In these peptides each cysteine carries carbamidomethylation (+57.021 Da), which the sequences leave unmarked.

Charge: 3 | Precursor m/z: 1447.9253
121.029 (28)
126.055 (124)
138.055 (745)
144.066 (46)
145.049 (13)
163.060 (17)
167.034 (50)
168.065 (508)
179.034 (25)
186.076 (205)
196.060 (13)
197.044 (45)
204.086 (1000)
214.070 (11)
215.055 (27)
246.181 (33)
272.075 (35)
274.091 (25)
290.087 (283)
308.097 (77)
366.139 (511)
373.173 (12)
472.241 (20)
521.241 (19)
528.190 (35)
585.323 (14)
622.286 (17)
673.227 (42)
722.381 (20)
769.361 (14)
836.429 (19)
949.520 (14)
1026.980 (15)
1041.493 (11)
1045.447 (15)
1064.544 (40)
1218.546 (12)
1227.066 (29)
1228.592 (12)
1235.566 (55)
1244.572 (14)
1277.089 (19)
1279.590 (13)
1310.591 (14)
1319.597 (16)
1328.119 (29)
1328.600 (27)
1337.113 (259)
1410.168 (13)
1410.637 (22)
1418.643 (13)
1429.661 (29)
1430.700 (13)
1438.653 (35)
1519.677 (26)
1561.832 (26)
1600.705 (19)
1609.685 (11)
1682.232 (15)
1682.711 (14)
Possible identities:
1. DGSIVIHNLDYSDN[Glycan:HexNAc3Hex4NeuGc2]GTFTCDVK (prob. 0.90)
Modified residues: an N-glycan of composition HexNAc3Hex4NeuGc2 on N14 | Chemical formula: C175H273N33O92S | Calculated monoisotopic mass: 4340.7419 Da | Intensity explained: 83% | Bonds covered: 13 of 21 | Protein's organism: Mus musculus | Measured neutral mass: 4340.754 Da | Residues whose order the peaks leave open: D1-I4, Y11-D13, N14-G15, C19-D20, V21-K22
Fragment annotation: 204.086 = ox HexNAc | 138.055 = ox HexNAc fragment | 366.139 = ox HexHexNAc | 168.065 = ox HexNAc-2H2O | 290.087 = ox NeuGc-H2O | 1337.113 = Y1^2 | 186.076 = ox HexNAc-H2O | 308.097 = ox NeuGc | 1235.566 = Y0^2 | 144.066 = ox HexNAc fragment | 1064.544 = b10 | 528.190 = ox Hex2HexNAc | 1438.653 = Y2^2 | 246.181 = y2 | 1429.661 = b13 | 1519.677 = Y3^2 | 472.241 = b5 | 722.381 = b7 | 836.429 = b8 | 1600.705 = b15 | 521.241 = y4 | 622.286 = y5 | 949.520 = b9 | 769.361 = y6 | 585.323 = b6 | 373.173 = b4

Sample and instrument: The sample derives from Mus musculus. Peptides were generated by digestion with trypsin.